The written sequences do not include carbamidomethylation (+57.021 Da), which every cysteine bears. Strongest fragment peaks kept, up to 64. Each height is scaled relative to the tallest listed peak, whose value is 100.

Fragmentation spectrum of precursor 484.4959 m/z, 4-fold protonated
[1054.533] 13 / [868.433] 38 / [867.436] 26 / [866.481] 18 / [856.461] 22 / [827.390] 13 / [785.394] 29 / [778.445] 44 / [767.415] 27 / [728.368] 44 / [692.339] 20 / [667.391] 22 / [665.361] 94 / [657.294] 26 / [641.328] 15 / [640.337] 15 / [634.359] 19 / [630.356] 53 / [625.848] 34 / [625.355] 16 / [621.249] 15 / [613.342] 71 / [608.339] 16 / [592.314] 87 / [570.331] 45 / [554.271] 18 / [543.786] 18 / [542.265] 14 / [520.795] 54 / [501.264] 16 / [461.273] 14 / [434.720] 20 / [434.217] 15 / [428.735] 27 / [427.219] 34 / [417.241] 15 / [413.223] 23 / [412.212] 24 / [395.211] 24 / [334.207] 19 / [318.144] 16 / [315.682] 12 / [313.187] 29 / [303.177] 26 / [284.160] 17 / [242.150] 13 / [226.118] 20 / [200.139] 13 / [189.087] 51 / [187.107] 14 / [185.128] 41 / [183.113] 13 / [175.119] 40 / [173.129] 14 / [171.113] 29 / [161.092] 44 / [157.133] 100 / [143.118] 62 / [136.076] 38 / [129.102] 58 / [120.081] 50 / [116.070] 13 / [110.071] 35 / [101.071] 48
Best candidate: STYTDALPGYVHPETKR (probable)
Modified residues: none
Calculated mass: 1933.9534 Da
Measured neutral mass: 1933.954 Da
Order taken from the database: S1-T2, Y3-L7, G9-Y10, P13-K16
Fragment annotation: Imm-H = 110.071, Imm-Y = 136.076, a2 = 161.092, y1 = 175.119, b2 = 189.087, y5++ = 315.682, int. PGY = 318.144, y10+++ = 395.211, y9++ = 543.786, int. PGYVH = 554.271, y10++ = 592.314, b6-H2O = 621.249, y5 = 630.356, y11-NH3++ = 640.337, y6 = 767.415, y7 = 866.481
Likely co-fragmented peptide: ALQVALKDPNVGAR (3+, m/z 484.62): b2 = 185.128, y3 = 303.177, b3 = 313.187, y6 = 613.342, y7 = 728.368, y8 = 856.461

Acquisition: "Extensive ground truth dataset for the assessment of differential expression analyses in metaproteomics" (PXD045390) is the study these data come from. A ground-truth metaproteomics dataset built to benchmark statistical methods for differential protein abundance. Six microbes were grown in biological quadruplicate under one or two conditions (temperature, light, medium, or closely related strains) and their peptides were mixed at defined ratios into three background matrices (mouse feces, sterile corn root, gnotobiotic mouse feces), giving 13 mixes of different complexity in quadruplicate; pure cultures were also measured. Digest: trypsin. The spectra come from Orbitrap Exploris 480, and fragmentation was by HCD.